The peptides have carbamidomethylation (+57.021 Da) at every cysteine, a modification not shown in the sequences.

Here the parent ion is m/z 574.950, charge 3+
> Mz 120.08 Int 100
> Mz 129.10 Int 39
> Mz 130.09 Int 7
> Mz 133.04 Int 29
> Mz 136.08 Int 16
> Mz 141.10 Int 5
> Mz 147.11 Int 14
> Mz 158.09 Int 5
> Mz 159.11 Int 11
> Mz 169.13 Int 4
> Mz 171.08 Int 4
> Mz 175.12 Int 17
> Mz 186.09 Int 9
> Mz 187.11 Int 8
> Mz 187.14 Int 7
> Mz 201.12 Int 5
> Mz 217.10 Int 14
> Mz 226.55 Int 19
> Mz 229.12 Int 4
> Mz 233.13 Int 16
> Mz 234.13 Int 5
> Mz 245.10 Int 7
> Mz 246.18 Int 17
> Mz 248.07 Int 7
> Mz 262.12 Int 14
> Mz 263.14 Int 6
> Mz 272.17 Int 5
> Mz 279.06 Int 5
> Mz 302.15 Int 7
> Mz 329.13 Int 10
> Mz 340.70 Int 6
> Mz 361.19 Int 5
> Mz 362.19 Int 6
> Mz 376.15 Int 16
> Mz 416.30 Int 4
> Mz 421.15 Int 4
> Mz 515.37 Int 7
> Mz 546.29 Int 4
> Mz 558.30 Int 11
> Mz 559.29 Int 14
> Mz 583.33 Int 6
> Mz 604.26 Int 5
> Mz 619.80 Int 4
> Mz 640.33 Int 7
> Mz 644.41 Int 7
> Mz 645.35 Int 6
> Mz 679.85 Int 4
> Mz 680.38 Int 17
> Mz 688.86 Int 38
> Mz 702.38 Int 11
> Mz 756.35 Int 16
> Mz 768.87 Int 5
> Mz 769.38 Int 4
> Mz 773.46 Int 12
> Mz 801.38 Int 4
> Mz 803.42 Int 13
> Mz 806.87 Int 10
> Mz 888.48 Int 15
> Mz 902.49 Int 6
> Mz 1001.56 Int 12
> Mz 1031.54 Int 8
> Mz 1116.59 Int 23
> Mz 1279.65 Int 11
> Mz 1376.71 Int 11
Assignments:
- y1 +K, 147.11
- y3 +LR, 416.30
- y4 +V, 515.37
- y5 +E, 644.41
- y6 +E, 773.46
- y7 +D, 888.48
- y8 +L, 1001.56
- y9 +D, 1116.59
- y10 +Y, 1279.65
- y10 2+, 640.33
- y11 +P, 1376.71
- y11 2+, 688.86
- y12 2+ +C, 768.87
- b2 +VS, 187.11
- y1-H2O, 129.10
- y1-NH3, 130.09
- y11-H2O 2+, 679.85
- b3-H2O, 329.13
- a2, 159.11
- internal PYD, 376.15
- internal CPY, 421.15
- internal PYDLD, 604.26
- immonium C(cam), 133.04
- immonium Y, 136.08
Possible sequences:
- VSCPYDLDEEVLRK [99%]
Modifications: only the fixed ones; Chemical formula: C74H119N19O26S; Calculated mass: 1721.8294 Da; Matched intensity: 42%; Backbone bonds with an ion: 11 of 13; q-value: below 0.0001; From protein: Transketolase (Ferpe_1960, H9UER5); Organism: Fervidobacterium pennivorans; Cleavage: one end was not made by the enzyme; Order not fixed by the main ion series: V1-S2, L12-R13

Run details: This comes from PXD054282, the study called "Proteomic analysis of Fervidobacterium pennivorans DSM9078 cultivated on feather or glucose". Origin (species): Fervidobacterium pennivorans DSM 9078. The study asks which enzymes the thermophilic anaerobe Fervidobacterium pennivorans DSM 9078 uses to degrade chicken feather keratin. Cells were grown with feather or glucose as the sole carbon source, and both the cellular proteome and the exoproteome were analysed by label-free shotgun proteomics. Experimental condition: strain: DSM 9078; genome: CP003260. Digestion was done with trypsin. Which instrument? Orbitrap Exploris 480.